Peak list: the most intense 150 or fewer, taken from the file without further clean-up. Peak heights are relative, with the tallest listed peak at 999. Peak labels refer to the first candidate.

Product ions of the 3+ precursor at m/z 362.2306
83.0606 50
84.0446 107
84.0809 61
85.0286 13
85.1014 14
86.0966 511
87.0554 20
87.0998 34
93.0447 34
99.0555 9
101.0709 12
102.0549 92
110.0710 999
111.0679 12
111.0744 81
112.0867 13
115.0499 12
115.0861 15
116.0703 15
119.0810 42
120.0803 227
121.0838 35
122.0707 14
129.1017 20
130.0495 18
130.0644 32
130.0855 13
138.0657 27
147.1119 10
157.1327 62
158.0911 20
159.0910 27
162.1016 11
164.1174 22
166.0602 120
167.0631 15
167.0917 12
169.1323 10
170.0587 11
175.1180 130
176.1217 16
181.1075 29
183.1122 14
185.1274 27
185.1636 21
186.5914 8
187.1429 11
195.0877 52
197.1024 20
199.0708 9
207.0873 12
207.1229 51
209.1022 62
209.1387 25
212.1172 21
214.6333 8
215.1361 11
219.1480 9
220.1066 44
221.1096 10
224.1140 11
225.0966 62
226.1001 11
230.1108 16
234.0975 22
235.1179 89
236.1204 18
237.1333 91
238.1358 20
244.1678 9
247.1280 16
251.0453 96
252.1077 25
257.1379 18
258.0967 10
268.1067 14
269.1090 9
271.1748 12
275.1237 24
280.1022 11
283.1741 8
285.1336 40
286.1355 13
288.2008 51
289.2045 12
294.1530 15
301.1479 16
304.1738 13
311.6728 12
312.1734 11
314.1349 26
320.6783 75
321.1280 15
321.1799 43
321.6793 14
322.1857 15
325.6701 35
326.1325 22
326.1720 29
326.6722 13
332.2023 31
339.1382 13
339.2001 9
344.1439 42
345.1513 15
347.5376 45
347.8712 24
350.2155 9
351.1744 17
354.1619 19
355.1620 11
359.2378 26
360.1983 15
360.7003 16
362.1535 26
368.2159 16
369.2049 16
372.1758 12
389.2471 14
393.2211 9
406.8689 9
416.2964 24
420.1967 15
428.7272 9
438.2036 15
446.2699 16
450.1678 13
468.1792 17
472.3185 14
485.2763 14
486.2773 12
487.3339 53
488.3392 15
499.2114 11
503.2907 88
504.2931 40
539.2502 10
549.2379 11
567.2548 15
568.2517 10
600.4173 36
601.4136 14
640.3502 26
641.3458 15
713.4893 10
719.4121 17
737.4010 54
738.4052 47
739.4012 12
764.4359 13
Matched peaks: 84.0446 -> imm Q-NH3; 84.0809 -> imm K-NH3; 86.0966 -> imm L/I; 87.0998 -> imm L/I 13C; 101.0709 -> imm Q; 112.0867 -> imm R-NH3; 129.1017 -> y1-H2O; 130.0855 -> y1-NH3; 147.1119 -> y1; 230.1108 -> b2; 244.1678 -> y4(2+); 301.1479 -> b3; 416.2964 -> y3; 485.2763 -> b5; 487.3339 -> y4; 488.3392 -> y4 13C; 600.4173 -> y5; 713.4893 -> y6
Leading candidate: TQAAILAIRK
Probability correct: 90%
Chemical formula: C48H89N15O13
Theoretical neutral mass: 1083.6764 Da
Intensity explained: 18%
Bond coverage: 7 of 9
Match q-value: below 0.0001
Protein match: Transcriptional regulatory protein LiaR (liaR, A0A0K2G7I0)
Taxon: Nitrospira moscoviensis
Precursor neutral mass: 1083.670 Da
Probably mixed in: LVHGGSEVFHSHHPHGGTIR [z=6] - 175.1180 -> y1; 288.2008 -> y2; 350.2155 -> b3; 389.2471 -> y3; 446.2699 -> y4; 503.2907 -> y5; 640.3502 -> y6; 737.4010 -> y7

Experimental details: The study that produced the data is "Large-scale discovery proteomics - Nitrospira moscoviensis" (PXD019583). The material is from Nitrospira moscoviensis. Proteolysis: trypsin. Measured on Q Exactive.